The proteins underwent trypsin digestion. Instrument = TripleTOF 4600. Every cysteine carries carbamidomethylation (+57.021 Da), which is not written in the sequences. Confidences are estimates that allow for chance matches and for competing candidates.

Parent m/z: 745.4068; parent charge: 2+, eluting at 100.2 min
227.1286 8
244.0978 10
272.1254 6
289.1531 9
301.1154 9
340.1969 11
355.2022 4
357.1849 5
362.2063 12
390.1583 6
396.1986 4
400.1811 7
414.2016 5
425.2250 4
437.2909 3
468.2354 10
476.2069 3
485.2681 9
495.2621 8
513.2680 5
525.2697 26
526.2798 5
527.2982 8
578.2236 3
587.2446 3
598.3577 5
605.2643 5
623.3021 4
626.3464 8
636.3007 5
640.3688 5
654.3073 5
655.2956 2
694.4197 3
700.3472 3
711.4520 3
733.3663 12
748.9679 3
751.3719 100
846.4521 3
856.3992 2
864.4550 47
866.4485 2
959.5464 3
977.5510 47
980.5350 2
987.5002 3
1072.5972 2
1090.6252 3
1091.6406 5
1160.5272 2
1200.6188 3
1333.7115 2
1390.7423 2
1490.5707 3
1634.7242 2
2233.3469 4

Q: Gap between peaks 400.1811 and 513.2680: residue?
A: A residue mass of 113.0841, that of leucine or isoleucine (L/I), matches the observed gap of 113.0869.

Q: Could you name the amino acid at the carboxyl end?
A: K = lysine.

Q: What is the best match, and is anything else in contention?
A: VGDQILLPEYGGTK (prob. 0.99)

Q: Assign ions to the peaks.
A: 272.1254 -> b3 | 301.1154 -> int GDQ | 362.2063 -> y4 | 400.1811 -> b4 | 414.2016 -> int GDQI | 495.2621 -> b5-H2O | 513.2680 -> b5 | 525.2697 -> y5 | 598.3577 -> a6 | 605.2643 -> int PEYGGT | 626.3464 -> b6 | 636.3007 -> y6-H2O | 654.3073 -> y6 | 733.3663 -> y7-H2O | 751.3719 -> y7 | 846.4521 -> y8-H2O | 864.4550 -> y8 | 977.5510 -> y9 | 1072.5972 -> y10-H2O | 1090.6252 -> y10 | 1333.7115 -> y12 | 1390.7423 -> y13

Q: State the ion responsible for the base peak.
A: m/z 751.3719, ion y7, the last 7 residues (PEYGGTK), charge 1+.

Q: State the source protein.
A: 10 kDa heat shock protein, mitochondrial (hspe1.S, A0A974BV63), residues 67 to 80.

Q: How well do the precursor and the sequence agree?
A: By calculation the m/z is 745.3985, which means an error of +11.2 ppm.

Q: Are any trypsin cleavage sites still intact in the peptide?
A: The peptide contains none.